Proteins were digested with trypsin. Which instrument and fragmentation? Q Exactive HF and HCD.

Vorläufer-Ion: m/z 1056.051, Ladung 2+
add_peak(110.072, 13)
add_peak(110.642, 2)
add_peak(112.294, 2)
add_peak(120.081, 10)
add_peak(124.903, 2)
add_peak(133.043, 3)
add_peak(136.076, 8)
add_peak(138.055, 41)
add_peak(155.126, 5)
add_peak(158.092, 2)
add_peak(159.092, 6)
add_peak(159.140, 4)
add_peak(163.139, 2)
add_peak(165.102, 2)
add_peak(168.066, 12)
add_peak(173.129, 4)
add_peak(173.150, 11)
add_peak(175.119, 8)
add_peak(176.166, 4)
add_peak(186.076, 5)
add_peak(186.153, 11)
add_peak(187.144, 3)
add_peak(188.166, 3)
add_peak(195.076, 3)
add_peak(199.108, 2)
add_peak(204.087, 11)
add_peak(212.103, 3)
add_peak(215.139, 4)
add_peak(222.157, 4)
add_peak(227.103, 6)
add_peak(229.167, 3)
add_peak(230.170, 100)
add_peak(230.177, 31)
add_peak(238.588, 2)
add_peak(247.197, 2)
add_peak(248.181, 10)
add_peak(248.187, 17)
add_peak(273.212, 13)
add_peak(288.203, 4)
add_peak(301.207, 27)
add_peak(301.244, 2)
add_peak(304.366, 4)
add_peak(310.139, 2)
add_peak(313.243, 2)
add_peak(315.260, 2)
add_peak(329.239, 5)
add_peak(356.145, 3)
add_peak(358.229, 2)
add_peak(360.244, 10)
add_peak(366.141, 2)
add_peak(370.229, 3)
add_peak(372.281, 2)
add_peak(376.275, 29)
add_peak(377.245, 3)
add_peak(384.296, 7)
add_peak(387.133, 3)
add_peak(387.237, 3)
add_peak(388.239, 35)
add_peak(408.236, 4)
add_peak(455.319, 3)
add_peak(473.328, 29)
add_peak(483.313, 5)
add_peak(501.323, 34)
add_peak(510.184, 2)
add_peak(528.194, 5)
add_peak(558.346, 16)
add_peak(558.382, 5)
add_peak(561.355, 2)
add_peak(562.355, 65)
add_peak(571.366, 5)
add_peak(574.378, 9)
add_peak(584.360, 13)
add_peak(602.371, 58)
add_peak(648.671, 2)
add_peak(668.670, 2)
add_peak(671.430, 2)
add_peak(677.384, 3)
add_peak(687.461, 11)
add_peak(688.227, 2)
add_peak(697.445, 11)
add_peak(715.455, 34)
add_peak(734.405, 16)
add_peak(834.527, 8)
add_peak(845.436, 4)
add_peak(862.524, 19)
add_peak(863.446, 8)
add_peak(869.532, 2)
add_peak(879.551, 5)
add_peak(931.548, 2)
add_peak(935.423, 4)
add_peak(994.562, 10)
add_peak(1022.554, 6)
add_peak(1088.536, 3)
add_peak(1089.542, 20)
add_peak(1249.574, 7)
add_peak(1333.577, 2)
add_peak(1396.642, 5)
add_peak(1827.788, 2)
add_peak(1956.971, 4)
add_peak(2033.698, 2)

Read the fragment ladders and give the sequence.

With m/z 1056.051 and charge 2+, the precursor has a neutral mass of 2110.087 Da.

y ladder from the C-terminus, baseline water + proton = 19.018:
y1 376.275: +357.257 = K(+229.16)
y2 562.355: +186.080 = W
y3 677.384: +115.029 = D
y4 734.405: +57.021 = G
y5 863.446: +129.041 = E
y7 1089.542: +226.096 = perhaps E + P (order unknown)
y8 1249.574: +160.032 = C(+57.02)
y9 1396.642: +147.068 = F
Gap between the last y ion and the whole peptide (MH+): 714.45 = a gap, left open

Start at 1.007 (a proton) and follow the b series from the N-terminus:
b1 301.207: +300.200 = A with the terminal +229.16
b2 388.239: +87.032 = S
b3 501.323: +113.084 = L/I
b4 602.371: +101.048 = T
b5 715.455: +113.084 = L/I
b6 862.524: +147.069 = F
b7 1022.554: +160.030 = C(+57.02)

Together the steps give (+229.16)-ASLTLFC(+57.02)[226.096 Da]EGDWK(+229.16), with each open stretch written as its mass. L = Leu or Ile.

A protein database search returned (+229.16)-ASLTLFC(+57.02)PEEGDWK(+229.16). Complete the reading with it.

226.096 Da is PE, whose residues add up to 226.095.
The whole peptide comes to 2110.081 Da, against 2110.087 measured.

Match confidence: confident
Peak assignments:
immonium F	120.081
immonium C(cam)	133.043
immonium W	159.092
int(LT-28)	187.144
int(PE-28)	199.108
int(LT)	215.139
int(PE)	227.103
whole tag	230.170
a1	273.212
b1	301.207
int(PEE)	356.145
a2	360.244
b2-18	370.229
y1	376.275
int(C(+57.02)PE)	387.133
b2	388.239
a3	473.328
b3-18	483.313
b3	501.323
int(PEEGD)	528.194
y2	562.355
a4	574.378
b4-18	584.360
b4	602.371
y3	677.384
a5	687.461
b5-18	697.445
b5	715.455
y4	734.405
a6	834.527
y5-18	845.436
b6	862.524
y5	863.446
a7	994.562
b7	1022.554
y7	1089.542
y8	1249.574
y9	1396.642